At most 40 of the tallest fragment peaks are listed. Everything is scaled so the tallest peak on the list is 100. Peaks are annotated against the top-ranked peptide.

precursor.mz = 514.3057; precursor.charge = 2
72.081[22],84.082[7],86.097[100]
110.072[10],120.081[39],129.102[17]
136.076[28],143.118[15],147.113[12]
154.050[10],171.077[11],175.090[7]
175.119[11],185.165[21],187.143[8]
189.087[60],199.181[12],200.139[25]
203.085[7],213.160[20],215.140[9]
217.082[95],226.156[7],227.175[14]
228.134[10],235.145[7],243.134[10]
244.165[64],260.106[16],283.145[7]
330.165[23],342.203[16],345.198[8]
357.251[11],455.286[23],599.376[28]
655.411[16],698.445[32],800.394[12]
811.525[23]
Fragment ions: 147.113 is y1 +K; 244.165 is y2 +P; 357.251 is y3 +I; 599.376 is y5 +LE; 698.445 is y6 +V; 811.525 is y7 +I; 217.082 is b2 +SE; 330.165 is b3 +I; 129.102 is y1-H2O; 226.156 is y2-H2O; 189.087 is a2; 185.165 is int IV-CO; 213.160 is int IV; 215.140 is int EI-CO; 243.134 is int EI; 342.203 is int EIV; 455.286 is int EIVL; 72.081 is imm(V); 84.082 is imm(K-NH3); 86.097 is imm(L/I)
Peptide call: SEIVLEIPK (prob. 0.99)
Molecular formula: C47H82N10O15 | Precursor error: +0.7 ppm | Intensity explained: 69% | Bonds covered: 6 of 8 | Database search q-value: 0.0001 | Protein match: Serpin domain-containing protein (PSYICH_LOCUS4499, A0A9P0G8C3) | Protein positions: 781-789 | Taxon: Psylliodes chrysocephalus | Observed mass: 1026.597 Da | Residues whose order the peaks leave open: S1-E2, L5-E6

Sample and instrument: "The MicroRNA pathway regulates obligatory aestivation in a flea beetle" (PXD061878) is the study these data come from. Organism(s): Psylliodes chrysocephalus. Sample conditions: material: whole body, adult females (pool of 4). Cleaved with trypsin. MS2 spectra: HCD, acquired on Q Exactive.